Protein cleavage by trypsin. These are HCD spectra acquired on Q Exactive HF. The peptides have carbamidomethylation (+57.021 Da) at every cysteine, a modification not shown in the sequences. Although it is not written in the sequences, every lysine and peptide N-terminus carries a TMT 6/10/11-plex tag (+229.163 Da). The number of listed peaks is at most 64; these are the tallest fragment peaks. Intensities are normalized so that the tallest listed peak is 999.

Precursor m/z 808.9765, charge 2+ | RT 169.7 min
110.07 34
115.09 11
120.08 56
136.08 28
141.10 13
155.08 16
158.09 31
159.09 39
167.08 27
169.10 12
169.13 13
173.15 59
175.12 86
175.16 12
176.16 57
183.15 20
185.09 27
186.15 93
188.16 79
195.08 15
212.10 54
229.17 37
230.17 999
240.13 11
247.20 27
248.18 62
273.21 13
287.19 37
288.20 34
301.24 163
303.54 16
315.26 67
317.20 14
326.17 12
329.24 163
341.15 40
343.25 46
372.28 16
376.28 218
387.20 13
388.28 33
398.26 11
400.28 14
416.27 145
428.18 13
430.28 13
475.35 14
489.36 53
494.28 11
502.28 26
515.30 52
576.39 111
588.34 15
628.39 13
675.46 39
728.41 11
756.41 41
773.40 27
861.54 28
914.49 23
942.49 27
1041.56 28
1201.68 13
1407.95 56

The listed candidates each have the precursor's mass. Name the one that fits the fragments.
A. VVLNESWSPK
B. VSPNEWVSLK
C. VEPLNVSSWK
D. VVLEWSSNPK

Option B. Matched b and y ion counts: 2 for A, 11 for B, 2 for C and 2 for D.

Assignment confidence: very strong
Ion assignments: 159.09 = immonium W; 230.17 = whole tag; 301.24 = a1; 329.24 = b1; 341.15 = PNE internal; 376.28 = y1; 388.28 = a2; 398.26 = b2-18; 416.27 = b2; 428.18 = SPNE internal; 489.36 = y2; 576.39 = y3; 675.46 = y4; 728.41 = a5; 756.41 = b5; 861.54 = y5; 914.49 = a6; 942.49 = b6; 1041.56 = b7; 1201.68 = y8